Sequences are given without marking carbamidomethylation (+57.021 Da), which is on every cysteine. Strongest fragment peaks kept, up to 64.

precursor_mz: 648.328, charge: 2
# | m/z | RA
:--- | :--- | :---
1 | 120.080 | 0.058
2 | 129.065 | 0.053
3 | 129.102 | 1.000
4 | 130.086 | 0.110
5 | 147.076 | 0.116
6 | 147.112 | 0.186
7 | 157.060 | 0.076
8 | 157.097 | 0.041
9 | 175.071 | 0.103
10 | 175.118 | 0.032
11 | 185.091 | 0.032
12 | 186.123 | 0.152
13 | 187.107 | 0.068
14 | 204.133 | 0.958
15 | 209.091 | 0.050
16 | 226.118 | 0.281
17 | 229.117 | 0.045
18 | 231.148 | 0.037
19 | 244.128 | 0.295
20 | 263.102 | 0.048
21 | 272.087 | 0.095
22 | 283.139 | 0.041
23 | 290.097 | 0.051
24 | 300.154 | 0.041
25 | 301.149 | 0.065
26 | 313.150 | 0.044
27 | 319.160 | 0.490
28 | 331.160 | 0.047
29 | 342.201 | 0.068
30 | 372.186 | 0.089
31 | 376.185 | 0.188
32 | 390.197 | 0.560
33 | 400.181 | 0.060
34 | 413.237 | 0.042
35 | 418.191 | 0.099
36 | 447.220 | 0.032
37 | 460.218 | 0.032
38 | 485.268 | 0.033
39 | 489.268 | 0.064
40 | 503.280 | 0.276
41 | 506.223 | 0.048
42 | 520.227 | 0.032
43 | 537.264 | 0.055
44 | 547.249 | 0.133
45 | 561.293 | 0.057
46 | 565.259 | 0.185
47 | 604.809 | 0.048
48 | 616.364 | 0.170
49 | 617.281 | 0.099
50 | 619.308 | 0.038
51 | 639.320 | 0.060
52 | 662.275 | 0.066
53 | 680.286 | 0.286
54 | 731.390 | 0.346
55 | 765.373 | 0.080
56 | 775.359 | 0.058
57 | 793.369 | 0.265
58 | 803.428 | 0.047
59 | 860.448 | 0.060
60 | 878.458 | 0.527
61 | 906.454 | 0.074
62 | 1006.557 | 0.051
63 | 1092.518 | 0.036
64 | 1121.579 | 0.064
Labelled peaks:
- 147.112: y_1
- 204.133: y_2
- 319.160: y_3
- 390.197: y_4
- 503.280: y_5
- 616.364: y_6
- 731.390: y_7
- 878.458: y_8
- 1006.557: y_9
- 1121.579: y_10
- 561.293: y_10^2
- 604.809: y_11^2
- 175.071: b_2
- 290.097: b_3
- 418.191: b_4
- 565.259: b_5
- 680.286: b_6
- 793.369: b_7
- 906.454: b_8
- 1092.518: b_10
- 129.102: y_1-H2O
- 130.086: y_1-NH3
- 186.123: y_2-H2O
- 187.107: y_2-NH3
- 301.149: y_3-H2O
- 372.186: y_4-H2O
- 485.268: y_5-H2O
- 860.448: y_8-H2O
- 157.060: b_2-H2O
- 272.087: b_3-H2O
- 400.181: b_4-H2O
- 547.249: b_5-H2O
- 662.275: b_6-H2O
- 775.359: b_7-H2O
- 147.076: a_2
- 537.264: a_5
- 765.373: a_7
- 639.320: p-H2O^2
- 229.117: int(DI)
- 244.128: int(DK)
- 263.102: int(FD)
- 300.154: int(IAD)
- 313.150: int(SDK-H2O)
- 331.160: int(SDK)
- 342.201: int(DII)
- 376.185: int(FDI)
- 413.237: int(DIIA)
- 489.268: int(FDII)
- 506.223: int(DKFD)
- 120.080: imm. F
Best hit: SSDKFDIIADGK
Chance of being right: 99%
Chemical formula: C56H90N14O21; Source protein: Titin (TTN, Q8WZ42); Location: 12453-12464; Taxon: Homo sapiens

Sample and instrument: Sample source (organism): Homo sapiens. The enzyme used for digestion was trypsin. The fragmentation method was HCD.